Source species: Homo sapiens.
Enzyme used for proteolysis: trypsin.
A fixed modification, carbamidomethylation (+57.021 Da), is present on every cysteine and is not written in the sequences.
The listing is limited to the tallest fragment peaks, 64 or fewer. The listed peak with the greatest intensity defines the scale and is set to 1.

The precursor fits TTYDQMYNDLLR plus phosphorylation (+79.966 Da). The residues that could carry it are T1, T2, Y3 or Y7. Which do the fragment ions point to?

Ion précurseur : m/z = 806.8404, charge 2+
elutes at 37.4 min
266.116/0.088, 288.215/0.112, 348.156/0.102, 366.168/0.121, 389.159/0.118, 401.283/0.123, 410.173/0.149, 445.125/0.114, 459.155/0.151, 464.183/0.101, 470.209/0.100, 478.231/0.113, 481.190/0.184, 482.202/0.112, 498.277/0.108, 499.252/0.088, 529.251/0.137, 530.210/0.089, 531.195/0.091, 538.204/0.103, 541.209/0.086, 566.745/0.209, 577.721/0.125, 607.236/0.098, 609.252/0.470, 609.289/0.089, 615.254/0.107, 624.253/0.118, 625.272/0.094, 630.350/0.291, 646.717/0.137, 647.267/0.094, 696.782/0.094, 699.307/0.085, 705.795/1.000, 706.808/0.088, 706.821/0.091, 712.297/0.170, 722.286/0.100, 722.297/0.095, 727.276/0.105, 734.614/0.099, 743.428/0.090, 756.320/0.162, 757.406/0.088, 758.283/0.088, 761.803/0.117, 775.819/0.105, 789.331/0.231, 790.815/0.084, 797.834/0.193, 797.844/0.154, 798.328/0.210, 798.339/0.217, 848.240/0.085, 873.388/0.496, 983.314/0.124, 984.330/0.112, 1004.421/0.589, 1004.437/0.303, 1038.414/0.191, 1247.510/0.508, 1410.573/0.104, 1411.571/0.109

So it is Y7: TTYDQMY[+79.9663]NDLLR. y6 at 873.388, y7 at 1004.421 and y9 at 1247.510 can be explained by Y7 but not by Y3. Agreement with y10++ at 705.795, y7 at 1004.421 and y9 at 1247.510 is found for Y7 but not for T2. The evidence from y10++ at 705.795, y7 at 1004.421 and y9 at 1247.510 fits Y7 and not T1.

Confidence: 99%
Interpreted peaks: 348.156 is b3-H2O, 366.168 is b3, 401.283 is y3, 481.190 is b4, 566.745 is y8++, 609.252 is b5, 615.254 is y9-H2O++, 624.253 is y9++, 630.350 is y5, 696.782 is y10-H2O++, 705.795 is y10++, 722.286 is b6-H2O, 756.320 is y11++, 797.834 is parent-H2O++, 798.328 is parent-NH3++, 798.339 is parent-H2O++ M+1, 873.388 is y6, 983.314 is b7, 1004.421 is y7, 1247.510 is y9, 1410.573 is y10, 1411.571 is y10 M+1